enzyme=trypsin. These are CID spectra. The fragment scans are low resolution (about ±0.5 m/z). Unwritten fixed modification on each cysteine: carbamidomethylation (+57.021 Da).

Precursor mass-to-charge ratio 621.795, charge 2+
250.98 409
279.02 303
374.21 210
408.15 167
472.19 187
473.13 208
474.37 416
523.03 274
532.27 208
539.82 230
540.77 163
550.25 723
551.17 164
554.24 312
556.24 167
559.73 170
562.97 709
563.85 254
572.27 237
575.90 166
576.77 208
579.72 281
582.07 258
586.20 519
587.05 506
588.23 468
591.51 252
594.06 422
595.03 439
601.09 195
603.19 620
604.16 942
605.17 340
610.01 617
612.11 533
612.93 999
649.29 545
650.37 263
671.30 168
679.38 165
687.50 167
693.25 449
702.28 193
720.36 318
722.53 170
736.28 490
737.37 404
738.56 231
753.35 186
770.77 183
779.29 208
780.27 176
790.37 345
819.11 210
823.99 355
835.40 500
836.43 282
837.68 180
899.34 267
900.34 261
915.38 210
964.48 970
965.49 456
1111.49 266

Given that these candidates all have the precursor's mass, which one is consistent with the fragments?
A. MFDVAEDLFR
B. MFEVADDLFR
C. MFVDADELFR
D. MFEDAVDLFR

D (MFEDAVDLFR). Matched b and y ions stand at 8 for A, 9 for B, 6 for C and 12 for D.

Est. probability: 0.99
Peak assignments: 250.98 (a2+), 279.02 (b2+), 408.15 (b3+), 523.03 (b4+), 532.27 (y4-H2O+), 550.25 (y4+), 551.17 (y4+ iso1), 556.24 (y9++), 594.06 (b5+), 612.93 (precursor-H2O++), 649.29 (y5+), 650.37 (y5+ iso1), 693.25 (b6+), 720.36 (y6+), 835.40 (y7+), 836.43 (y7+ iso1), 964.48 (y8+), 965.49 (y8+ iso1), 1111.49 (y9+)